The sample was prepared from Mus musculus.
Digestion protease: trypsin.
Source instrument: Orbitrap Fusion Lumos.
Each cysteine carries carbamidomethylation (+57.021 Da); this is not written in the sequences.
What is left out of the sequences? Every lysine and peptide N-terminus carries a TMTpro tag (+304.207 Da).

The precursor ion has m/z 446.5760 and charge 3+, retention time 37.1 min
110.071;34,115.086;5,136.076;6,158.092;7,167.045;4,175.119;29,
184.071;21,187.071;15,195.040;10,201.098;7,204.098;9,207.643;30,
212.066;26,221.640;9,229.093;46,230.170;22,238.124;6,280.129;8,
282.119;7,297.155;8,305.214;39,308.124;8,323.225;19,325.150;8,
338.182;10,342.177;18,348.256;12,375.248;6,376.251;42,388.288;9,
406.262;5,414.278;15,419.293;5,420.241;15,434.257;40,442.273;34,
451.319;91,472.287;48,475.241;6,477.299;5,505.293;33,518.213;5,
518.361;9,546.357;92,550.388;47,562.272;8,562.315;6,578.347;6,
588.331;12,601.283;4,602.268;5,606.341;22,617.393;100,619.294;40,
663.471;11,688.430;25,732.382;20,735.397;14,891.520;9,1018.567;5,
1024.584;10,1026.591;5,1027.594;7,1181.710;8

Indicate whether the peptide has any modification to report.
The answer is no.

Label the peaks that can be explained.
immonium H 110.071 | immonium Y 136.076 | y1-NH3 158.092 | y1 175.119 | y3++ 238.124 | GSH internal 282.119 | intact tag 305.214 | y2 338.182 | a1 406.262 | b1 434.257 | y3 475.241 | a2 477.299 | b2 505.293 | y4 562.272 | a3 578.347 | b3-H2O 588.331 | y5-H2O 601.283 | y5-NH3 602.268 | b3 606.341 | y5 619.294 | y6 732.382

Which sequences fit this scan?
  EATLGSHYR [very strong, 99%]